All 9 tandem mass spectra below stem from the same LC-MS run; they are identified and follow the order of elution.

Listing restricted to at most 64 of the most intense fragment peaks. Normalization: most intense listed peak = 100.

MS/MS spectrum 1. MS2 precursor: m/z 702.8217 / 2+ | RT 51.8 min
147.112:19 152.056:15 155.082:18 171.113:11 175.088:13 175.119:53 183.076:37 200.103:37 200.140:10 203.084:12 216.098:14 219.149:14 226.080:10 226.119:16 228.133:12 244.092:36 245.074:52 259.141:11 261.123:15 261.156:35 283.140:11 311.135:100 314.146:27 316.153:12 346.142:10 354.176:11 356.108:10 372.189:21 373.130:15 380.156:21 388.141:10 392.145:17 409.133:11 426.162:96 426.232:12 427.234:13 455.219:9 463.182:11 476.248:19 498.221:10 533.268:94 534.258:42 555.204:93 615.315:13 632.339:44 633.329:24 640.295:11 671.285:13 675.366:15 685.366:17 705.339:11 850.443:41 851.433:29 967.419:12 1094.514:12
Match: [Gln->pyro-Glu]-QAQDEFAVGSQNK
Chance of being right: 0.99
Close rivals: none close
Modifications: cyclisation to pyroglutamate on the N-terminus | Chemical formula: C59H89N17O23 | Bonds covered: 9 of 12
Labelled peaks:
b3 311.14
b4 426.16
y5 533.27
b5 555.20
int(DE) 245.07
y6 632.34
y8 850.44
int(AQ) 200.10
b2 183.08
int(QD) 244.09
y2 261.16
y3-NH3 372.19
y4 476.25
y1 147.11
a2 155.08
int(DEF) 392.15
y7-H2O 685.37
int(SQ) 216.10
y6-NH3 615.32
int(AVG) 228.13
y10 1094.51
b4-NH3 409.13
a3 283.14
int(DEFA) 463.18
int(AV) 171.11

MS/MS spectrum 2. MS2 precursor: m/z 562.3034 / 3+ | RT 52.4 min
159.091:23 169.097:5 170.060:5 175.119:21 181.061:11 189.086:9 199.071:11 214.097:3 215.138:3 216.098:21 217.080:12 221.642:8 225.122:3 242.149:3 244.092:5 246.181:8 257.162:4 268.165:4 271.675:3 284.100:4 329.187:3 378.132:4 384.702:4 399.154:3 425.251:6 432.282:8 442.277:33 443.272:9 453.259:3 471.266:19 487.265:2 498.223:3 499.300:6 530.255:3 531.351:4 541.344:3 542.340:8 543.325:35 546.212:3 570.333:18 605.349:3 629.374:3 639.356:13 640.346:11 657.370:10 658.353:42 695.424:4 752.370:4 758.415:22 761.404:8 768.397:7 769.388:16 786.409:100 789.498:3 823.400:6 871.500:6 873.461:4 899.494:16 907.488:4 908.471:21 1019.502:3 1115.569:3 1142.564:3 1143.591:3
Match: RLNSVSELQDTPAVR
Chance of being right: 0.99
Close rivals: none close
Modifications: none | Chemical formula: C70H121N23O25 | Bonds covered: 9 of 14
Labelled peaks:
b7 786.41
y6 658.35
y5 543.33
y4 442.28
a7 758.42
y1 175.12
int(QD-CO) 216.10
b4 471.27
b5 570.33
b7-NH3 769.39
b8 899.49
b6-H2O 639.36
int(SE) 217.08
b6-NH3 640.35
int(SE-H2O) 199.07
b6 657.37
int(SE-CO) 189.09
a4 443.27
y4++ 221.64
a5 542.34
b7-H2O 768.40
y4-NH3 425.25
a8 871.50
int(PA) 169.10
int(QD) 244.09
b7-H2O++ 384.70
int(PAV) 268.17
y2-NH3 257.16
a6 629.37
int(LQ) 242.15
y10 1115.57
b4-H2O 453.26
b6++ 329.19

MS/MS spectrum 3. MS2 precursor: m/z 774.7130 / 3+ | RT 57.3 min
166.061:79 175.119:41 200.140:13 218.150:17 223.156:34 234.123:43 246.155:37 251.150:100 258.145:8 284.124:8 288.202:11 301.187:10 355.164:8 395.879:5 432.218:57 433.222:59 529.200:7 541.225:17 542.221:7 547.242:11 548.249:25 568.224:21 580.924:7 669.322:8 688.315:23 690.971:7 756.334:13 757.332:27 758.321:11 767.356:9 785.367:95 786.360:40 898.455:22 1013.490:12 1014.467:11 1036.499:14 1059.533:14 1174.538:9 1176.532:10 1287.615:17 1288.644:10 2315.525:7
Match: IHPGEAADKNLYDLPPEEDAK
Chance of being right: 0.90
Close rivals: none close
Modifications: none | Chemical formula: C102H156N26O36 | Bonds covered: 7 of 20
Labelled peaks:
b2 251.15
y7 785.37
a2 223.16
y6 688.32
y8 898.46
int(PPEED) 568.22
int(PGEAAD) 541.23
y2 218.15
y19++ 1036.50
y2-H2O 200.14
y9 1013.49
y10 1176.53
y7-H2O 767.36
int(PGE) 284.12

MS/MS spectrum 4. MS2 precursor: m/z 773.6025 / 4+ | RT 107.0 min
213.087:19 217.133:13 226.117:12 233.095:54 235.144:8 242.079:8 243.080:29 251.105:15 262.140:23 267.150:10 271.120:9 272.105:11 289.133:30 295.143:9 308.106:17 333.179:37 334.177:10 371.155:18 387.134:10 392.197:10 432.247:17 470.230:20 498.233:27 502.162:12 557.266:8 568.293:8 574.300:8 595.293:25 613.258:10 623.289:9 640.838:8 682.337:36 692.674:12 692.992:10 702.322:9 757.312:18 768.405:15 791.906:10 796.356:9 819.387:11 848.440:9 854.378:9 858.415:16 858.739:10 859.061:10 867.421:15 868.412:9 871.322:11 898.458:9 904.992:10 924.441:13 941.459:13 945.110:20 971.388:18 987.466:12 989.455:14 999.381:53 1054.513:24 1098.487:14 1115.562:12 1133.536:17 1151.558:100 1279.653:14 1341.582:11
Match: EMGSDPDREPPFFFC[Carbamidomethyl]KPSDAVSYVADK
Chance of being right: 0.90
Close rivals: none close
Modifications: carbamidomethylation on C15 | Chemical formula: C137H199N33O45S2 | Bonds covered: 9 of 26
Labelled peaks:
y11 1151.56
a2 233.10
b9-H2O 999.38
y3 333.18
y6 682.34
int(C[Carbamidomethyl]K) 289.13
b2-H2O 243.08
int(PDRE) 498.23
y10 1054.51
y2 262.14
int(DP) 213.09
int(PSDA) 371.16
int(FC[Carbamidomethyl]) 308.11
y11-H2O 1133.54
y4 432.25
y15-H2O++ 858.42
y15++ 867.42
int(SY) 251.11
y17++ 989.46
y12 1279.65
b5-H2O 502.16
b8-NH3 871.32
int(YVA) 334.18
b4-H2O 387.13
int(PFF) 392.20
int(FF-CO) 267.15
int(FF) 295.14

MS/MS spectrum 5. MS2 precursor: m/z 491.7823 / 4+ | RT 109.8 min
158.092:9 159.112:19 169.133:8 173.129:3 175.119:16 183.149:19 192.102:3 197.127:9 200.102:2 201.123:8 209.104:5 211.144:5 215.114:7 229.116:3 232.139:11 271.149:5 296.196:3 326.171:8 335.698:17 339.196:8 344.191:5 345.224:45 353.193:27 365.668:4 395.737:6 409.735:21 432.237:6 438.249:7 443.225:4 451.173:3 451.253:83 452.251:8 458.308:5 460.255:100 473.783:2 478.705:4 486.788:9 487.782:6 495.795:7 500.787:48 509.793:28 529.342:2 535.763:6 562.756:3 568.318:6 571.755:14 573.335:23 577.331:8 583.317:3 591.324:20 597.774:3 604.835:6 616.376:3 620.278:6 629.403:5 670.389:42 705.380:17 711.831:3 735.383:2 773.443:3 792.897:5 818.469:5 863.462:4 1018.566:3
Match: NRPLSHITVYLPIDLGR
Chance of being right: 0.99
Close rivals: none close
Modifications: none | Chemical formula: C89H146N26O24 | Bonds covered: 12 of 16
Labelled peaks:
y4 460.26
b8-H2O++ 451.25
b9-H2O++ 500.79
y3 345.22
y6 670.39
b9++ 509.79
b6++ 353.19
y5 573.34
b7++ 409.74
b10++ 591.32
int(PL-CO) 183.15
y6++ 335.70
b6 705.38
y1 175.12
y2 232.14
y1-NH3 158.09
int(LS) 201.12
int(PID) 326.17
y2-NH3 215.11
b5 568.32
b6-H2O++ 344.19
b7 818.47
int(PL) 211.14
b2 271.15
y4-NH3 443.23
int(ID) 229.12
b9 1018.57
int(LS-CO) 173.13

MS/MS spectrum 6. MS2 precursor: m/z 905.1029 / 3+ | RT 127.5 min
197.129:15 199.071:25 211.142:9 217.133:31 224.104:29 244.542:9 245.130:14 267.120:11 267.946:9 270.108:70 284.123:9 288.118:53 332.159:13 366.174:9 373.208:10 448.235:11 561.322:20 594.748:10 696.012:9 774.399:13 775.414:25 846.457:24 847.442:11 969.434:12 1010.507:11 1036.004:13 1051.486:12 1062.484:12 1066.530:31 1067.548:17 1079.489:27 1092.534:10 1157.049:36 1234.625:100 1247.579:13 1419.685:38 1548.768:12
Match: ESALPFSFGDDKGQPAGYAVDLC[Carbamidomethyl]LR
Chance of being right: 0.90
Close rivals: none close
Modifications: carbamidomethylation on C23 | Chemical formula: C120H181N31O39S | Bonds covered: 11 of 24
Labelled peaks:
y11 1234.63
b3-H2O 270.11
b3 288.12
y13 1419.69
y21++ 1157.05
int(PF-CO) 217.13
y9 1066.53
y6 775.41
b2-H2O 199.07
y7 846.46
y4 561.32
int(PF) 245.13
y14++ 774.40
int(PFS) 332.16
b10 1051.49
y3 448.24
int(LP) 211.14

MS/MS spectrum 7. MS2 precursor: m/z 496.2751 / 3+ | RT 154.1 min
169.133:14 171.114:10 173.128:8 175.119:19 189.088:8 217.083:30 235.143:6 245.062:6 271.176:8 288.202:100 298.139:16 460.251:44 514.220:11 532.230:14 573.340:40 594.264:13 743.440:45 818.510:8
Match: SEIDSIVGLLGDLR
Chance of being right: 0.99
Close rivals: none close
Modifications: none | Chemical formula: C64H111N17O23 | Bonds covered: 7 of 13
Labelled peaks:
y2 288.20
y7 743.44
y4 460.25
y5 573.34
b2 217.08
y1 175.12
b5 532.23
b5-H2O 514.22
int(GL) 171.11
a2 189.09
y2-NH3 271.18

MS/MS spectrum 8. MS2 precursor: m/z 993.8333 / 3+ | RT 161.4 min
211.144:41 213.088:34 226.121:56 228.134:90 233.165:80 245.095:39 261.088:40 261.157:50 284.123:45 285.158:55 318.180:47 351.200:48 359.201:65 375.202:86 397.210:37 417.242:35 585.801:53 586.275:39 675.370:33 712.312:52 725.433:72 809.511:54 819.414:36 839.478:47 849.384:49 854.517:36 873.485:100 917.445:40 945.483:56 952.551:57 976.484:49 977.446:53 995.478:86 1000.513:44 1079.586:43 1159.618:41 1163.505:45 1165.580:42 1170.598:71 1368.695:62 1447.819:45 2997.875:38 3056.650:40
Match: NLGFDPLKDFEM[Oxidation]VGEIADVPM[Oxidation]VLVGNK
Chance of being right: 0.90
Close rivals: none close
Modifications: oxidation on M12 and oxidation on M21 | Chemical formula: C133H211N31O42S2 | Bonds covered: 7 of 26
Labelled peaks:
y8 873.49
b2 228.13
b18-H2O++ 995.48
b3 285.16
y2 261.16
y3 318.18
b9 1000.51
y4 417.24

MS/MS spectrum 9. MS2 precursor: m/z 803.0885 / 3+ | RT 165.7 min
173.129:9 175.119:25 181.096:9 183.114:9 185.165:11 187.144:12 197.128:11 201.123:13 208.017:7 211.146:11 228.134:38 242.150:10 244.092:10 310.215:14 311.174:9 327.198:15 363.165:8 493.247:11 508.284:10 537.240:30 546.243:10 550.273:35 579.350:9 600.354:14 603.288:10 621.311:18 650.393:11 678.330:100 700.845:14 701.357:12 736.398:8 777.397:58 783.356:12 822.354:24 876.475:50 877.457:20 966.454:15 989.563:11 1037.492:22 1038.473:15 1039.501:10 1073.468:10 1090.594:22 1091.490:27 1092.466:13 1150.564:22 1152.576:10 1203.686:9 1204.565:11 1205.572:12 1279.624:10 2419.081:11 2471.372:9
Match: FTNEC[Carbamidomethyl]VAPTAIITLVVGAGGGFGR
Chance of being right: 0.99
Close rivals: none close
Modifications: carbamidomethylation on C5 | Chemical formula: C107H171N29O32S | Bonds covered: 13 of 23
Labelled peaks:
y8 678.33
y9 777.40
y10 876.48
int(VGA) 228.13
y6 550.27
b10 1091.49
y1 175.12
b7 822.35
y12 1090.59
y7 621.31
b11 13C 1205.57
b11 1204.57
y11 989.56
y5 493.25
int(NE) 244.09
b10-H2O 1073.47
y13 1203.69
b3 363.17

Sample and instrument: Sample origin: Cupriavidus metallidurans CH34. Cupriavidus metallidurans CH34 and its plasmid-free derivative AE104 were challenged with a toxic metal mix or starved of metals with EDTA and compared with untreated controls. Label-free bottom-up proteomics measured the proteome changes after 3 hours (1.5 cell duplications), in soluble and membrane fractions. The sample: medium: Tris-buffered mineral salt medium with sodium gluconate. The proteins were cleaved with trypsin. Spectra were acquired by HCD fragmentation; the instrument was Orbitrap Exploris 480.